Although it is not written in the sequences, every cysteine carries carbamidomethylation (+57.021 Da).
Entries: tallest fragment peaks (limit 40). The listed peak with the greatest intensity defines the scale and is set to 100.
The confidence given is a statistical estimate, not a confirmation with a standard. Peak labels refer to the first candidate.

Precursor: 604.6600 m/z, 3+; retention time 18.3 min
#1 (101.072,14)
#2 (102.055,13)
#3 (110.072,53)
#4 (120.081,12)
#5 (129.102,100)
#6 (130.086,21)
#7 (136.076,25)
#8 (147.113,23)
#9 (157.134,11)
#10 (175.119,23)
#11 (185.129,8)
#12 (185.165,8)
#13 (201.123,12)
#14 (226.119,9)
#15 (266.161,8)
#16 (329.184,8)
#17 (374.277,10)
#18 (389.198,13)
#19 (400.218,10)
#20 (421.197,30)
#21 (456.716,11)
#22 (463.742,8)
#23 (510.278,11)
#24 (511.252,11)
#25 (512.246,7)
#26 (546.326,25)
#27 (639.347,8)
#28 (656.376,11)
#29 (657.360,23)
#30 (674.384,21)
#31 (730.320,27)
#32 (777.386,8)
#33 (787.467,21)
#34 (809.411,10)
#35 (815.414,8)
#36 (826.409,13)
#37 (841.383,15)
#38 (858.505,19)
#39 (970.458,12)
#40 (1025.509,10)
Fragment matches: {"147.113": "y1", "374.277": "y3", "546.326": "y5", "674.384": "y6", "787.467": "y7", "858.505": "y8", "266.161": "b2", "841.383": "b7", "421.197": "b7^2", "1025.509": "b9", "129.102": "y1-H2O", "130.086": "y1-NH3", "656.376": "y6-H2O", "657.360": "y6-NH3", "329.184": "y6-NH3^2", "777.386": "b7-CH4SO", "157.134": "IA-CO internal", "185.129": "IA internal", "400.218": "GDKV internal", "101.072": "immonium Q", "102.055": "immonium E", "110.072": "immonium H"}
Possible identities:
- HKLM(ox)EADIAIQGDKVK: 99%
Calculated monoisotopic mass: 1810.9611 Da
Bonds covered: 8 of 15
Protein match: Spectrin beta chain, erythrocytic (SPTB, P11277)
Residues: 570-585
Taxon: Homo sapiens
Neutral mass: 1810.958 Da
Residues the ladder does not order: H1-K2, L3-D7, G12-D13, K14-V15

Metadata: The sample analysed here came from Homo sapiens. Sample details: material: breast tumor biopsy tissue; clinical group: breast adenocarcinoma. The proteins underwent trypsin digestion. Fragmentation: HCD.